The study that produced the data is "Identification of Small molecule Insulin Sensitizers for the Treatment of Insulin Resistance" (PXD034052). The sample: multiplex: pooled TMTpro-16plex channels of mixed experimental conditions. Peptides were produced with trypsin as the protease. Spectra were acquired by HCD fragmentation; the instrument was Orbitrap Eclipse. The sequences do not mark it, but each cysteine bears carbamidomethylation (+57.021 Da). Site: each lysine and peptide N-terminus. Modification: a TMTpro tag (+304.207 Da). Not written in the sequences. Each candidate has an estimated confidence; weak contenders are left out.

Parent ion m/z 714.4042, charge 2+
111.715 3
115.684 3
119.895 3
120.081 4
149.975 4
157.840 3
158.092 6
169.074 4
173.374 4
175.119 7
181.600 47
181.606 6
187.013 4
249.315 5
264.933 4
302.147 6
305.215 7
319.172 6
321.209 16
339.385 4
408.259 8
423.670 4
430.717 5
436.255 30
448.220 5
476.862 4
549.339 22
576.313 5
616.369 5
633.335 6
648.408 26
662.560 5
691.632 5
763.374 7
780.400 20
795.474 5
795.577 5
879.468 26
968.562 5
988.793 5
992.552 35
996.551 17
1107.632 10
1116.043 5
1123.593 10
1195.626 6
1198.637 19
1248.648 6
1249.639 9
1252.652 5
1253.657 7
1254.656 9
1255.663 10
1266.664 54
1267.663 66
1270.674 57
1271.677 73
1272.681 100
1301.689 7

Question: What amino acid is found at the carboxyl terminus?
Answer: R (arginine).

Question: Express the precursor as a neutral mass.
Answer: A neutral mass of 1426.794 Da follows from (m/z − 1.00728) × 2.

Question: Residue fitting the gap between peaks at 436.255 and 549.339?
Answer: The observed gap, 113.084, agrees with the residue mass of leucine or isoleucine (L/I), 113.084.

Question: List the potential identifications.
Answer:
1) MIVFGGSLGSR: 99%

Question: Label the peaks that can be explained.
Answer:
m/z 992.55: y10
m/z 436.26: b1
m/z 879.47: y9
m/z 648.41: b3
m/z 549.34: b2
m/z 780.40: y8
m/z 996.55: b7
m/z 408.26: a1
m/z 175.12: y1
m/z 305.22: whole tag
m/z 763.37: y8-17
m/z 633.34: y7
m/z 319.17: y3
m/z 158.09: y1-17
m/z 302.15: y3-17
m/z 968.56: a7
m/z 576.31: y6
m/z 795.47: b4
m/z 120.08: Imm-F

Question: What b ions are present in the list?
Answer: b1, b2, b3, b4 and b7.